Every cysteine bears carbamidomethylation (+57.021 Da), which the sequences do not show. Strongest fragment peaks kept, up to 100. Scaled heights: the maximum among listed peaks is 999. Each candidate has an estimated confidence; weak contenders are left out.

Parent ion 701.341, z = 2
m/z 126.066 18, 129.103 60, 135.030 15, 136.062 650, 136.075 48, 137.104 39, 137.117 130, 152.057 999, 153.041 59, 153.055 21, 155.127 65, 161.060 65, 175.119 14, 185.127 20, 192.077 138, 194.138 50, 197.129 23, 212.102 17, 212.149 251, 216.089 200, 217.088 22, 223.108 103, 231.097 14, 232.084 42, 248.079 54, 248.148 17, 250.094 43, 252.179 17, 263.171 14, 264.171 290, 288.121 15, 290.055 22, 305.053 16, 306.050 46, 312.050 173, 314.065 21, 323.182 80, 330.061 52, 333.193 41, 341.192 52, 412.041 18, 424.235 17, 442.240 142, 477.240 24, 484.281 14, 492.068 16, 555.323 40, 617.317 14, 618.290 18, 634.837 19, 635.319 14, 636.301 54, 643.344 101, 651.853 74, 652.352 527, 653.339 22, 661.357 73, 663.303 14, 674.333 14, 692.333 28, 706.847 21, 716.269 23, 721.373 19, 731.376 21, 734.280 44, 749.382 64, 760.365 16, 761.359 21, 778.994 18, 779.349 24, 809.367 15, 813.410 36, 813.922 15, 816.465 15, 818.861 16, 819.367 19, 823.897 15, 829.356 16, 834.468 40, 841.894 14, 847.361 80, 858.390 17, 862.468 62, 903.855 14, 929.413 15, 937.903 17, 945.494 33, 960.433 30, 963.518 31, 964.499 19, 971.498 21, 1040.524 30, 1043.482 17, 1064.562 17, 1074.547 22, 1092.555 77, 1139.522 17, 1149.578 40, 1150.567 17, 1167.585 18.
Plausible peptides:
#1 R(+10.01)PS(+79.97)SSEIITEGK(+8.01) | fairly confident
#2 R(+10.01)PSS(+79.97)SEIITEGK(+8.01) | doubtful
Mods: a heavy SILAC label on R1, phosphorylation on S3 and a heavy SILAC label on K12 | Formula: C42[13C]12H95N10[15N]6O24P | Calculated monoisotopic mass: 1400.6667 Da | Intensity explained: 36% | Backbone bonds with an ion: 8 of 11 | Source protein: Sentrin-specific protease 7 (SENP7, Q9BQF6) | Position in protein: 9-20 | Species: Homo sapiens | Order not shown by the fragments: S3-E6
What each peak is under the best match: 155.127 y1 +K(+8.01), 212.149 y2 +G, 341.192 y3 +E, 442.240 y4 +T, 555.323 y5 +I, 618.290 y11++, 264.171 b2 +R(+10.01)P, 734.280 b6, 847.361 b7 +I, 137.117 y1-H2O, 194.138 y2-H2O, 323.182 y3-H2O, 424.235 y4-H2O, 333.193 b3-H3PO4, 636.301 b6-H3PO4, 716.269 b6-H2O, 749.382 b7-H3PO4, 829.356 b7-H2O, 862.468 b8-H3PO4, 963.518 b9-H3PO4, 1043.482 b9-H2O, 1092.555 b10-H3PO4, 1149.578 b11-H3PO4, 819.367 a7, 652.352 precursor-H3PO4++, 692.333 precursor-H2O++, 288.121 int TEG, 1150.567 b11-H3PO4 isotope

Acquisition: The sample originates from Homo sapiens. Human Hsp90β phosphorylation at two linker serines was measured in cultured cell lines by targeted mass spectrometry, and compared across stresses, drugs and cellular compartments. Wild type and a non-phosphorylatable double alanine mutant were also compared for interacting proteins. For these measurements the instrument was Orbitrap Fusion.